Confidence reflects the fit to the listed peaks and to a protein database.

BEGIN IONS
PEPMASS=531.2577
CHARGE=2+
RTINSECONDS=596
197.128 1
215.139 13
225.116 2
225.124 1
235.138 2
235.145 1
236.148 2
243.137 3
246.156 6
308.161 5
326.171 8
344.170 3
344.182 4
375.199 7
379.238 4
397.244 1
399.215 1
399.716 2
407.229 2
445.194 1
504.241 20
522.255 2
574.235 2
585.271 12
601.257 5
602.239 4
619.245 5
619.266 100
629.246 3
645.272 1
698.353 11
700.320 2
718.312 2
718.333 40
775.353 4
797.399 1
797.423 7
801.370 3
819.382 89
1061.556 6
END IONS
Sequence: EITVDEEAR
Conf.: very high, 99%
Modifications: none; Elemental formula: C43H72N12O19; Matched intensity: 80%; Bond coverage: 6 of 8; Taxon: Akkermansia muciniphila; Order taken from the database: E1-I2, A8-R9
Marked peaks: 619.266 y5, 819.382 y7, 718.333 y6, 504.241 y4, 215.139 a2, 326.171 b3-H2O, 375.199 y3, 246.156 y2, 601.257 y5-H2O, 344.182 b3, 602.239 y5-NH3, 801.370 y7-H2O, 243.137 b2, 700.320 y6-H2O, 522.255 p-H2O 2+, 225.124 b2-H2O, 445.194 int(TVDE)

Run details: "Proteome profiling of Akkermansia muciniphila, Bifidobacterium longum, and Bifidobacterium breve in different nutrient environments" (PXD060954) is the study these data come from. Sample source (organism): Akkermansia muciniphila ATCC BAA-835. The enzyme used for digestion was trypsin. Recorded on timsTOF Pro.